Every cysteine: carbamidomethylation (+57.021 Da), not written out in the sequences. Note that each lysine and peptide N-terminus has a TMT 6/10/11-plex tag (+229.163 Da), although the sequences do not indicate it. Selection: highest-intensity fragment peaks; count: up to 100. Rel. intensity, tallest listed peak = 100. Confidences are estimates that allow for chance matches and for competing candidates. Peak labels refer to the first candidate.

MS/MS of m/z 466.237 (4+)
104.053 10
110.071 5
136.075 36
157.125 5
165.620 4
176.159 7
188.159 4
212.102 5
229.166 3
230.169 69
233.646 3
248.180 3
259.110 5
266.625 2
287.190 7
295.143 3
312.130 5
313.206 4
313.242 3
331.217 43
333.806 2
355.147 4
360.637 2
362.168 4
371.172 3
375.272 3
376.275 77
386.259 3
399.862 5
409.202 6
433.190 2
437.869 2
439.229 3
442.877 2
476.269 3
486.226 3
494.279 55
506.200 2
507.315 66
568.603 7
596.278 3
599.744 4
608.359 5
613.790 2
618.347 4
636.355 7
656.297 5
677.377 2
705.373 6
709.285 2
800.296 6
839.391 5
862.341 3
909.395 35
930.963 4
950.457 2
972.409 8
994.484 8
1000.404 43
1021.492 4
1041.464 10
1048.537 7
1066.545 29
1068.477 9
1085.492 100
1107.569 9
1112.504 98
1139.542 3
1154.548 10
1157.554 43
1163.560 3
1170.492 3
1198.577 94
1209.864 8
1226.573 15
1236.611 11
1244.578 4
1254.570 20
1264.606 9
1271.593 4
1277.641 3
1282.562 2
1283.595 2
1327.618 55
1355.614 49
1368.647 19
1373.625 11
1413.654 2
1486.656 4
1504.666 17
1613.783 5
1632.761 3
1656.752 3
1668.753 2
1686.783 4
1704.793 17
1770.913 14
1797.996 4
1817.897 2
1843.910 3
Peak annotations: no ion series assigned
Best match: no reliable match
Observed mass: 1860.919 Da

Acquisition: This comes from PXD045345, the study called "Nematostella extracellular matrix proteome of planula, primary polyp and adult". Species: Nematostella vectensis. Conditions of this sample: material: decellularized mesoglea (extracellular matrix). Protein digestion was performed with trypsin. Data were collected on Q Exactive.